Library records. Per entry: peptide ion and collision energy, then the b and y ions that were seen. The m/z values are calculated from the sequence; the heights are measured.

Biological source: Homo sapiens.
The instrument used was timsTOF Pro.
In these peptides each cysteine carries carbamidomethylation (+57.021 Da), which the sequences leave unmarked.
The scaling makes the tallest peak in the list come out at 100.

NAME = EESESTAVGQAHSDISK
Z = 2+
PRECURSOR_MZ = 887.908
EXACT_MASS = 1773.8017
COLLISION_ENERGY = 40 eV
m/z	Height	assignment
234.145	100	y2
259.092	44	b2
346.124	38	b3
347.229	55	y3
462.256	30	y4
475.167	70	b4
549.288	57	y5
562.199	26	b5
663.247	49	b6
686.347	60	y6
734.284	52	b7
757.384	35	y7
833.352	62	b8
885.442	23	y8
890.374	29	b9
942.464	94	y9
1041.532	38	y10
1089.469	34	b11
1112.569	52	y11
1213.617	16	y12
1226.528	8	b12
1300.649	8	y13
1313.560	35	b13
1428.587	7	b14

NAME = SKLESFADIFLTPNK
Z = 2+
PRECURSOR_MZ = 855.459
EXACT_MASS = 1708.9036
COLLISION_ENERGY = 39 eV
m/z	Height	assignment
216.134	38	b2
261.156	50	y2
329.218	43	b3
358.208	100	y3
458.261	23	b4
459.256	80	y4
545.293	23	b5
572.340	11	y5
692.361	80	b6
719.409	55	y6
763.398	32	b7
832.493	19	y7
878.425	28	b8
947.520	21	y8
991.509	25	b9
1018.557	22	y9
1138.578	22	b10
1165.625	31	y10
1251.662	42	b11
1252.657	20	y11
1352.710	25	b12
1381.700	9	y12
1494.784	41	y13

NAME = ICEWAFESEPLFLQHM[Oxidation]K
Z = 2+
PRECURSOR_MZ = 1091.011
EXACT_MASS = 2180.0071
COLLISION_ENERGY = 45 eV
m/z	Height	assignment
274.122	69	b2
294.148	53	y2
403.165	26	b3
431.207	100	y3
559.266	48	y4
589.244	51	b4
660.281	31	b5
672.350	82	y5
807.349	42	b6
819.418	26	y6
932.502	33	y7
936.392	7	b7
1023.424	19	b8
1029.555	36	y8
1152.467	27	b9
1158.598	17	y9
1245.630	18	y10
1362.604	19	b11
1374.672	16	y11
1509.672	9	b12
1521.741	18	y12

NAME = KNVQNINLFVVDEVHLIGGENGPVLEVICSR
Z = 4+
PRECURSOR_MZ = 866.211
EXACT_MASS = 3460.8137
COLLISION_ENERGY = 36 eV
m/z	Height	assignment
262.151	25	y2
406.225	10	b7(2+)
422.182	55	y3
438.734	28	y7(2+)
462.767	18	b8(2+)
470.272	20	b4
535.266	56	y4
536.301	34	b9(2+)
536.795	31	y9(2+)
565.305	48	y10(2+)
584.315	24	b5
585.835	14	b10(2+)
622.327	11	y11(2+)
634.334	62	y5
692.883	41	b12(2+)
697.399	19	b6
763.377	100	y6
800.412	20	y15(2+)
811.442	10	b7
856.954	21	y16(2+)
876.461	58	y7
924.526	16	b8
932.010	23	b16(2+)
975.529	10	y8
988.552	28	b17(2+)
1017.063	30	b18(2+)
1039.539	5	y19(2+)
1045.573	26	b19(2+)
1071.595	9	b9
1072.582	16	y9
1097.052	19	y20(2+)
1110.095	25	b20(2+)
1129.603	28	y10
1146.586	33	y21(2+)
1167.116	19	b21(2+)
1170.663	16	b10
1195.627	32	b22(2+)
1196.120	24	y22(2+)
1269.655	24	y23(2+)
1293.687	26	b24(2+)
1350.229	16	b25(2+)
1384.758	26	b12
1439.760	25	y26(2+)

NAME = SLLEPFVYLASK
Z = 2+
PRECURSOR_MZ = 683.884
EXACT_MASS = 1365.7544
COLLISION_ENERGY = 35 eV
m/z	Height	assignment
201.123	41	b2
234.145	26	y2
305.182	35	y3
314.207	97	b3
418.266	21	y4
443.250	27	b4
581.329	30	y5
680.398	72	y6
827.466	24	y7
924.519	100	y8
1053.562	23	y9
1166.646	26	y10

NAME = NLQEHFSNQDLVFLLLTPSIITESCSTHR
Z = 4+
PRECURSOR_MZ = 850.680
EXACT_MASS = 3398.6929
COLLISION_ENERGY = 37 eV
m/z	Height	assignment
228.134	99	b2
356.193	61	b3
374.164	24	y6(2+)
500.258	46	y4
549.752	44	b9(2+)
607.265	66	b10(2+)
622.294	31	b5
645.809	100	y11(2+)
660.288	69	y5
663.807	81	b11(2+)
694.335	86	y12(2+)
713.341	69	b12(2+)
744.859	63	y13(2+)
747.320	23	y6
786.876	50	b13(2+)
801.401	94	y14(2+)
843.418	59	b14(2+)
856.395	43	b7
857.943	94	y15(2+)
914.485	54	y16(2+)
956.502	53	b16(2+)
977.411	44	y8
988.020	39	y17(2+)
1037.554	63	y18(2+)
1090.495	49	y9
1213.523	32	b10
1326.607	12	b11
1387.663	44	y12
1425.676	71	b12
1488.711	21	y13

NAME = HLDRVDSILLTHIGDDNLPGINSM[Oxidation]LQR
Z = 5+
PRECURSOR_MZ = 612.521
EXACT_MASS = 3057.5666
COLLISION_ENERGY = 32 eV
m/z	Height	assignment
251.150	18	b2
303.178	14	y2
366.177	9	b3
368.690	19	b6(2+)
412.206	31	b7(2+)
416.262	17	y3
439.232	16	y7(2+)
468.749	38	b8(2+)
516.269	43	y9(2+)
522.278	11	b4
525.291	91	b9(2+)
563.297	20	y4
572.811	13	y10(2+)
581.833	26	b10(2+)
621.347	18	b5
632.356	21	b11(2+)
650.329	52	y5
687.346	12	y12(2+)
700.886	33	b12(2+)
736.374	15	b6
757.428	21	b13(2+)
764.372	100	y6
785.939	15	b14(2+)
823.406	16	b7
843.452	37	b15(2+)
877.456	21	y7
898.441	7	y16(2+)
900.966	32	b16(2+)
934.477	3	y8
936.490	31	b8
948.965	12	y17(2+)
957.987	22	b17(2+)
1014.529	49	b18(2+)
1031.530	21	y9
1049.574	11	b9
1091.566	12	b20(2+)
1162.658	3	b10
1248.646	12	b23(2+)
1263.706	6	b11
1400.765	11	b12

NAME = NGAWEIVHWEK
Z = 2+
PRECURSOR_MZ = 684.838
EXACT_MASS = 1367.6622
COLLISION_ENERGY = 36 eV
m/z	Height	assignment
243.109	87	b3
462.235	92	y3
599.294	66	y4
698.362	83	y5
770.383	72	b7
811.446	100	y6
940.489	79	y7
1126.568	77	y8
1197.605	53	y9

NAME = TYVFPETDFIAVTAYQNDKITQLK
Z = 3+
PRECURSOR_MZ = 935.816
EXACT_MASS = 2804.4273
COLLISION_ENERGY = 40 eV
m/z	Height	assignment
265.118	100	b2
364.187	53	b3
489.303	26	y4
511.255	42	b4
730.482	7	y6
737.350	38	b6
959.552	34	y8
1099.571	43	y19(2+)
1100.494	31	b9
1148.097	77	y20(2+)
1213.578	9	b10
1250.674	8	y10
1271.165	43	y22(2+)

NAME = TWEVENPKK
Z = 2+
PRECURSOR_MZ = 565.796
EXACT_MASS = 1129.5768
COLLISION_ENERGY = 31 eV
m/z	Height	assignment
275.208	54	y2
288.134	100	b2
372.261	73	y3
417.177	29	b3
486.303	61	y4
516.245	57	b4
615.346	67	y5
714.414	43	y6
759.331	25	b6
843.457	79	y7